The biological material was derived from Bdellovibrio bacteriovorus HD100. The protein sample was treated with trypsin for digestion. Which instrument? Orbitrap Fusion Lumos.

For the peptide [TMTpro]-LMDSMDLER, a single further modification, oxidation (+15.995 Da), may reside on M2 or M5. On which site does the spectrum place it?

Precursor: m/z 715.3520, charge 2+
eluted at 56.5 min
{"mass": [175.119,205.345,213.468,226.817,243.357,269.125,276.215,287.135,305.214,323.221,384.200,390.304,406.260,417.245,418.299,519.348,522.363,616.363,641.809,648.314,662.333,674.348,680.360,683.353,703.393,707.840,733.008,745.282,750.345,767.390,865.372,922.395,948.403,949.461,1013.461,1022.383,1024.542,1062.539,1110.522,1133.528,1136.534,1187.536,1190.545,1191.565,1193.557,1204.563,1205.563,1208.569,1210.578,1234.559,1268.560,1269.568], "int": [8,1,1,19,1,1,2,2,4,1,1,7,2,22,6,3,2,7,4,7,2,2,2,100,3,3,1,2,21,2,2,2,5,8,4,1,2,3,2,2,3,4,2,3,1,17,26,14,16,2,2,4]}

The modification sits at M2, so the peptide is [TMTpro]-LM[Oxidation]DSMDLER. Placement on M2 fits b3 at 680.360, y6 at 750.345 and y7 at 865.372; placement on M5 does not.

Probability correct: 0.99
Fragment assignments: 175.12 is y1, 287.14 is y2-NH3, 305.21 is intact tag, 390.30 is a1, 417.25 is y3, 418.30 is b1, 616.36 is b3-CH4SO, 680.36 is b3, 683.35 is precursor-CH4SO++, 703.39 is b4-CH4SO, 750.35 is y6, 767.39 is b4, 865.37 is y7, 948.40 is y8-CH4SO, 949.46 is b6-CH4SO, 1013.46 is b6, 1062.54 is b7-CH4SO